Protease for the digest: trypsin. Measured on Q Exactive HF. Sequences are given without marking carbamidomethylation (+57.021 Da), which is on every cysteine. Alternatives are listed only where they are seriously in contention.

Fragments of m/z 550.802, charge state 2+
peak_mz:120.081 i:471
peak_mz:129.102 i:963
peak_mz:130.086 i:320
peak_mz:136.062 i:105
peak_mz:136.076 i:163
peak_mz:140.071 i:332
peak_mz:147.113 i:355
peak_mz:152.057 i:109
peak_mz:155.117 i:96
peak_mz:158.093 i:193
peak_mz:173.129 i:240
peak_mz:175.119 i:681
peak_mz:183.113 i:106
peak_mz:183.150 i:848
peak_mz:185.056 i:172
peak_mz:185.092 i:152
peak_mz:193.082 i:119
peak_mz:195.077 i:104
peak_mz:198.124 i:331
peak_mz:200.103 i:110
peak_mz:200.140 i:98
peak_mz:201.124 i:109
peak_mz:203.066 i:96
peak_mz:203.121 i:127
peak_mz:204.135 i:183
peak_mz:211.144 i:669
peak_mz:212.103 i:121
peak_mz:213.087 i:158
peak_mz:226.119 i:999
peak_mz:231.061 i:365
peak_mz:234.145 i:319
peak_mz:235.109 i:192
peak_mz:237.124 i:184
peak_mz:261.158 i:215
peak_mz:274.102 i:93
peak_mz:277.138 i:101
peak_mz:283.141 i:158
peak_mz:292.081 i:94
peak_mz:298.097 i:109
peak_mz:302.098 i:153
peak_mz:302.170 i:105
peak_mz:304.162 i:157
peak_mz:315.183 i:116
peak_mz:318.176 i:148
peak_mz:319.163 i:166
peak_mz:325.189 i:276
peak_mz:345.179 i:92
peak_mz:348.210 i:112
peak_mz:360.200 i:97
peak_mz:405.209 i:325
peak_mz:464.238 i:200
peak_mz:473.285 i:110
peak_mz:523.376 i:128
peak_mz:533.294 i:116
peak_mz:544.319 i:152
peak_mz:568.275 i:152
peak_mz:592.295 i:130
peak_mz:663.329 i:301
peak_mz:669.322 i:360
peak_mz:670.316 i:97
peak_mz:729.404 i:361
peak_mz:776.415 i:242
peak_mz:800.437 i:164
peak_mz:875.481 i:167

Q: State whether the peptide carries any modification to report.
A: No, there is none to report.

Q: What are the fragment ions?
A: y1-H2O 129.10; y1-NH3 130.09; y1 147.11; a2 198.12; b2 226.12; y2 234.15; b3 325.19; y3-H2O 345.18; y4 464.24; y5 592.30; y6 663.33; y7 776.42; y8 875.48

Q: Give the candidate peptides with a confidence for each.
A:
* PQVLAQTESK 0.99

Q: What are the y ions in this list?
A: y1, y2, y4, y5, y6, y7 and y8.